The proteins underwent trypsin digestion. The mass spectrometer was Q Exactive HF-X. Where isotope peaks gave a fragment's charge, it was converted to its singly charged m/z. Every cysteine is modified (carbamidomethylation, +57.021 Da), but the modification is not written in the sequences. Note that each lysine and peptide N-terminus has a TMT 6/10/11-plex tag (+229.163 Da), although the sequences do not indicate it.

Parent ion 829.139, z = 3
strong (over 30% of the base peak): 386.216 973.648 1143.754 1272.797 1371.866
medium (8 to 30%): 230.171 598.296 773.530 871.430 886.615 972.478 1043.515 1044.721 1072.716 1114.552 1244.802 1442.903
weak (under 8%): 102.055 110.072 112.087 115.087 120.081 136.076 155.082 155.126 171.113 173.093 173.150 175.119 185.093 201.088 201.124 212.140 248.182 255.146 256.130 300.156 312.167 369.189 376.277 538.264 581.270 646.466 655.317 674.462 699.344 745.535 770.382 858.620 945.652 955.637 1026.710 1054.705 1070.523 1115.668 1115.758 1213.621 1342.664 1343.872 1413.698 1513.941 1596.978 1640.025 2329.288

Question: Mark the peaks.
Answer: 175.119 -> y1, 386.216 -> y4, 598.296 -> y6, 699.344 -> y7, 770.382 -> y8, 871.430 -> y9, 972.478 -> y10, 1043.515 -> y11, 1114.552 -> y12, 1213.621 -> y13, 1342.664 -> y14, 1413.698 -> y15, 674.462 -> b2, 773.530 -> b3, 886.615 -> b4, 973.648 -> b5, 1072.716 -> b6, 1143.754 -> b7, 1272.797 -> b8, 1371.866 -> b9, 1442.903 -> b10, 1513.941 -> b11, 255.146 -> y2-NH3, 312.167 -> y3-NH3, 369.189 -> y4-NH3, 581.270 -> y6-NH3, 955.637 -> b5-H2O, 1054.705 -> b6-H2O, 1596.978 -> b12-H2O, 646.466 -> a2, 745.535 -> a3, 858.620 -> a4, 945.652 -> a5, 1044.721 -> a6, 1115.758 -> a7, 1244.802 -> a8, 1343.872 -> a9, 155.082 -> int. GP, 171.113 -> int. VA, 173.093 -> int. AT, 201.088 -> int. AE, 201.124 -> int. LS, 300.156 -> int. VAE, 102.055 -> immonium E, 112.087 -> immonium R-NH3, 230.171 -> whole tag

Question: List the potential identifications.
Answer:
- SKVLSVAEVAATTATPDGGPR (confident, 99%)